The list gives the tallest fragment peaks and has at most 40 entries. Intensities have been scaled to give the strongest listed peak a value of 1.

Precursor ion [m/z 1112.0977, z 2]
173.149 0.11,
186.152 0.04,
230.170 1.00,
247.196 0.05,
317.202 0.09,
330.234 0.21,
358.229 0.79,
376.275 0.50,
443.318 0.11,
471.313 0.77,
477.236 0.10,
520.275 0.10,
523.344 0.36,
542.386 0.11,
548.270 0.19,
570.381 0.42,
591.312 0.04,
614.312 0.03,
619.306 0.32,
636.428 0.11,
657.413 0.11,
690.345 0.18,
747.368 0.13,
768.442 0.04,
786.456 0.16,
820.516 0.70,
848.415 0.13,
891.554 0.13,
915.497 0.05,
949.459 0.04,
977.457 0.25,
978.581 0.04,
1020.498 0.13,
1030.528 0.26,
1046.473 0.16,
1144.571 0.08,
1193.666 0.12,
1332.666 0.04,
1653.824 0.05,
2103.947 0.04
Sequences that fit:
1. (tmt)-QLVSEEDNTSAPSLFK(tmt) (firm, 99%)
Chemical formula: C92[13C]8H161N21[15N]2O33 | Matched intensity: 74% | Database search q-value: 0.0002 | Protein: Conserved oligomeric Golgi complex subunit 1 (COG1, Q8WTW3) | Organism: Homo sapiens | Observed mass: 2222.181 Da
Peak labels: 230.170 is intact tag; 358.229 is b1; 471.313 is b2; 820.516 is y5; 376.275 is y1; 570.381 is b3; 523.344 is y2; 1030.528 is b7; 330.234 is a1; 786.456 is b5; 891.554 is y6; 1193.666 is y9; 657.413 is b4; 443.318 is a2; 636.428 is y3; 542.386 is a3; 1144.571 is b8; 915.497 is b6; 1653.824 is y13; 768.442 is b5-H2O; 978.581 is y7

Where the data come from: Source organism: Homo sapiens. Conditions of this sample: material: secretome (cell culture supernatant). The protease used was trypsin. Acquisition was done on Q Exactive.